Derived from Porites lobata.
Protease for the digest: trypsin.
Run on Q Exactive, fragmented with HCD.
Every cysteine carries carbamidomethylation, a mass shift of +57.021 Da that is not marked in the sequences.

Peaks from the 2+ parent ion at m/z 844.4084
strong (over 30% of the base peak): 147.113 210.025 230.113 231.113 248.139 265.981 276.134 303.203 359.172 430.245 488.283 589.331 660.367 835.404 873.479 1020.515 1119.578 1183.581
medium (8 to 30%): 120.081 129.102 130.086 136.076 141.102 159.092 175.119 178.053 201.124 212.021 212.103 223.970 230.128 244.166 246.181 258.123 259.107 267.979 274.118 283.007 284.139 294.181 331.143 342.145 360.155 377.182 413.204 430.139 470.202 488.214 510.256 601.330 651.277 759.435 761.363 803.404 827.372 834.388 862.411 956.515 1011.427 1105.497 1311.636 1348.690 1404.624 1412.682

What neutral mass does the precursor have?
1686.802 Da, the result of (m/z minus 1.00728) times 2.

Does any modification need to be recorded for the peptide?
Yes. To be listed: oxidation on M6.

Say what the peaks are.
y1 at 147.113, y2 at 246.181, y3 at 303.203, y5 at 488.283, y6 at 589.331, y7 at 660.367, y8 at 759.435, y9 at 873.479, y10 at 1020.515, y11 at 1183.581, y12 at 1311.636, y13 at 1412.682, b2 at 276.134, b3 at 377.182, y1-H2O at 129.102, y1-NH3 at 130.086, y10-CH4SO at 956.515, y11-CH4SO at 1119.578, y13-CH4SO at 1348.690, b2-H2O at 258.123, b2-NH3 at 259.107, b3-H2O at 359.172, b3-NH3 at 360.155, b4-NH3 at 488.214, b5-NH3 at 651.277, b8-NH3 at 1011.427, a2 at 248.139, p-H2O++ at 835.404, internal TQ-H2O at 212.103, internal TQ at 230.113, F immonium at 120.081, Y immonium at 136.076

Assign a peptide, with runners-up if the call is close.
1. QFTQYM(ox)NVATGQGVK 99%

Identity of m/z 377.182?
The peak at m/z 377.182 belongs to b3, i.e. the first 3 residues (QFT), charge 1+.

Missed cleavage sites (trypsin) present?
The peptide contains none.

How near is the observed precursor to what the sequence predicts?
A theoretical m/z of 844.4091 puts the error at -0.8 ppm.